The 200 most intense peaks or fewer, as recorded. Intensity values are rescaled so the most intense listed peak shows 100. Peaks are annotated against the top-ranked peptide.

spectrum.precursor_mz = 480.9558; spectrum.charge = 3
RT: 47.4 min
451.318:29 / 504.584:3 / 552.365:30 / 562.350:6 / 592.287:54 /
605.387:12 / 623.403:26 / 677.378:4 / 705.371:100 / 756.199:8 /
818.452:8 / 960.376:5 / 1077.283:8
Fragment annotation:
  451.318 y1
  552.365 y2
  623.403 y3
  592.287 b3
  705.371 b4
  818.452 b5
  605.387 y3-H2O
  677.378 a4
Call: [TMTpro]-DGDLIATK[TMTpro]
ID confidence: 0.99
Modifications: a TMTpro tag on the N-terminus and a TMTpro tag on K8 | Formula: C51[13C]14H111N11[15N]4O20 | Error: -1.7 ppm | Intensity explained: 90%

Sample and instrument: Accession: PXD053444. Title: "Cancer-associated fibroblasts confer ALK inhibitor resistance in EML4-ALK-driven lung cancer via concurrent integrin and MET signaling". The analysed material came from Homo sapiens. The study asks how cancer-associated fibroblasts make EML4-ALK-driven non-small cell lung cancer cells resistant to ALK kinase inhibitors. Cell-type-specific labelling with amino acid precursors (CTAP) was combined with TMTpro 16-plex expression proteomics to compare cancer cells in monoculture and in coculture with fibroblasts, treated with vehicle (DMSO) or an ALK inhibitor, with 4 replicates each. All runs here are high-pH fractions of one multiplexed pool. Digested with trypsin. Spectrometer: Q Exactive.